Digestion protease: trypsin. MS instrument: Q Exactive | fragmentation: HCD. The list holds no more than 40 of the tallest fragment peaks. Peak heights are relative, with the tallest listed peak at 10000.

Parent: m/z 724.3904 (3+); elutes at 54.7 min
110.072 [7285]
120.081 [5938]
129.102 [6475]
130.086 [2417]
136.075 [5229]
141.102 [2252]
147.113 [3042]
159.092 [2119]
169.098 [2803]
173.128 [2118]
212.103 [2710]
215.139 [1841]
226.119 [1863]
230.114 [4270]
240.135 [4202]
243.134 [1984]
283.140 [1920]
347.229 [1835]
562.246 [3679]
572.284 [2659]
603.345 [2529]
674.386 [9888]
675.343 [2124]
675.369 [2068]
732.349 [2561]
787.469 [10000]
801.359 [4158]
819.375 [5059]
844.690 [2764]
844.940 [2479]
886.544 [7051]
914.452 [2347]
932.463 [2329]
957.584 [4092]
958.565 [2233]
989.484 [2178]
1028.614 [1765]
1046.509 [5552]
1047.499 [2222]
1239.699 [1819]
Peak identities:
| m/z | ion |
|---|---|
| 147.11 | y1+ +K |
| 347.23 | y3+ +SI |
| 603.35 | y5+ +QQ |
| 674.39 | y6+ +A |
| 787.47 | y7+ +L |
| 886.54 | y8+ +V |
| 957.58 | y9+ +A |
| 1028.61 | y10+ +A |
| 1239.70 | y13+ +GGP |
| 562.25 | b5+ |
| 732.35 | b7+ +LG |
| 819.38 | b8+ +S |
| 932.46 | b9+ +I |
| 989.48 | b10+ +G |
| 1046.51 | b11+ +G |
| 572.28 | b12++ +P |
| 129.10 | y1-H2O+ |
| 130.09 | y1-NH3+ |
| 914.45 | b9-H2O+ |
| 141.10 | internal PA-CO |
| 169.10 | internal PA |
| 212.10 | internal GGP |
| 226.12 | internal GPA |
| 240.14 | internal PAA |
| 283.14 | internal GGPA |
| 110.07 | imm(H) |
| 120.08 | imm(F) |
| 136.08 | imm(Y) |
Top candidate: HGGFYLGSIGGPAAVLAQQSIK
Assignment confidence: 99%
PTMs: none
Elemental formula: C99H155N27O28
Calculated monoisotopic mass: 2170.1535 Da
Matched intensity: 79%
Bond coverage: 14 of 21
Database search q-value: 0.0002
Observed mass: 2170.149 Da